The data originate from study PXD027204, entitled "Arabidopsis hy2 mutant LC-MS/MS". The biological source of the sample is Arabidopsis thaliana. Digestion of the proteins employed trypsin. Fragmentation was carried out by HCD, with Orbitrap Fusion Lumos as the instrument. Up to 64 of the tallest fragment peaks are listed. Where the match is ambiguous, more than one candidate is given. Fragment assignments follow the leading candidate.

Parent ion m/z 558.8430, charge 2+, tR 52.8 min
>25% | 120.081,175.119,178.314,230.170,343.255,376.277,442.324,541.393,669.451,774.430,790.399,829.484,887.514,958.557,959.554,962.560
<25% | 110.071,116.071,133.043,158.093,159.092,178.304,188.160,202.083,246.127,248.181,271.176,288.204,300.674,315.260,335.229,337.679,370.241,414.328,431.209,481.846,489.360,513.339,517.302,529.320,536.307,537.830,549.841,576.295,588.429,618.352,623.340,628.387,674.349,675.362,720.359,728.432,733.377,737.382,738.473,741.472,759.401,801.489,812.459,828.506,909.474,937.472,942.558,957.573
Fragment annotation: 175.12 -> y1 +R, 288.20 -> y2 +L, 576.30 -> y4 +QC[+57.0215], 675.36 -> y5 +V, 774.43 -> y6 +V, 343.26 -> b1 +[+229.1629]-L, 442.32 -> b2 +V, 541.39 -> b3 +V, 669.45 -> b4 +Q, 829.48 -> b5 +C[+57.0215], 942.56 -> b6 +L, 158.09 -> y1-NH3, 271.18 -> y2-NH3, 431.21 -> y3-NH3, 812.46 -> b5-NH3, 315.26 -> a1, 414.33 -> a2, 801.49 -> a5, 549.84 -> parent-H2O 2+, 133.04 -> imm. C(cam), 230.17 -> tag ion
Best match: [+229.1629]-LVVQC[+57.0215]LR
Probability correct: 99%
Also possible: nothing close
Formula: C46[13C]4H90N13[15N]O12S; Monoisotopic mass: 1115.6688 Da; Share of listed intensity explained: 41%; Residues whose order the peaks leave open: none